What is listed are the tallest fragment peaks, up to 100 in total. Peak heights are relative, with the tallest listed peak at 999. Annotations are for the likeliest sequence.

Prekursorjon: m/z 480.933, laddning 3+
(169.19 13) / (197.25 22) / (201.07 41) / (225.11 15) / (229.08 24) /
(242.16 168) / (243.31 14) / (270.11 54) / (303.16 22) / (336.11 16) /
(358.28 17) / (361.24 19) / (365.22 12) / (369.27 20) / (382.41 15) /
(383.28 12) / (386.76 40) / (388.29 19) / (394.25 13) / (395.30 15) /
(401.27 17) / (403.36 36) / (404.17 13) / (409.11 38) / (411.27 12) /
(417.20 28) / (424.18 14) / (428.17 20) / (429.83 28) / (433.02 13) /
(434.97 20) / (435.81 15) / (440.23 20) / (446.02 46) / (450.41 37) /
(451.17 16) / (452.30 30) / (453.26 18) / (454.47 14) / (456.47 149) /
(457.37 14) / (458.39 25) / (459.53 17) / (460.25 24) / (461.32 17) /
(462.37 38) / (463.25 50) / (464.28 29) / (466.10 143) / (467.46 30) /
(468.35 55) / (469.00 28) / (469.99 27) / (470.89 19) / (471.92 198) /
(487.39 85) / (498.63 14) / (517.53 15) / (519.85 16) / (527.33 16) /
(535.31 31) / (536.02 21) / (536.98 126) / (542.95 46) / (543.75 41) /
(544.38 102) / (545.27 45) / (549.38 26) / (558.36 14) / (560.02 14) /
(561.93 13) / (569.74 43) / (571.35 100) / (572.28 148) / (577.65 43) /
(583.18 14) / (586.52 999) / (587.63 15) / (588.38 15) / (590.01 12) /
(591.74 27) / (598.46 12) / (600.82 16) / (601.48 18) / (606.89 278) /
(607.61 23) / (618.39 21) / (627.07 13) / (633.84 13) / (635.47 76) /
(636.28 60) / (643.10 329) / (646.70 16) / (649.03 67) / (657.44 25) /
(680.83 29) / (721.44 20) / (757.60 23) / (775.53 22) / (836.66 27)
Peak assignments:
ion	m/z
y7	721.44
y9^2	487.39
y10^2	536.98
y11^2	586.52
y12^2	643.10
b2	270.11
b4	468.35
a2	242.16
Proposed peptide: (cam)-VLVVHDGFEGLAK (confidence 85%)
Molecular formula: C66H105N17O19
Calculated monoisotopic mass: 1439.7773 Da
Matched intensity: 37%
Bonds covered: 5 of 12
Protein: ATP-dependent 6-phosphofructokinase, muscle type (Pfkm, P47857)
Position in protein: 433-445
Protein's organism: Mus musculus
Measured neutral mass: 1439.777 Da
Order not fixed by the main ion series: H5-D6, G7-K13

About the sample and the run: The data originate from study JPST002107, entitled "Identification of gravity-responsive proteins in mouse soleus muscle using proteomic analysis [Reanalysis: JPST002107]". Biological source: Mus musculus. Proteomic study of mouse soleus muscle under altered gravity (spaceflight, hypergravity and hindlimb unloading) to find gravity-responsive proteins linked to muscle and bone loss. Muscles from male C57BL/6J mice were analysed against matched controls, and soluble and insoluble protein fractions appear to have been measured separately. Conditions of this sample: strain: C57BL/6J; material: soleus muscle; treatment: hypergravity. Digest: trypsin. Tandem mass spectra were obtained on LTQ Orbitrap Elite. Fragment tolerance: 0.5 m/z.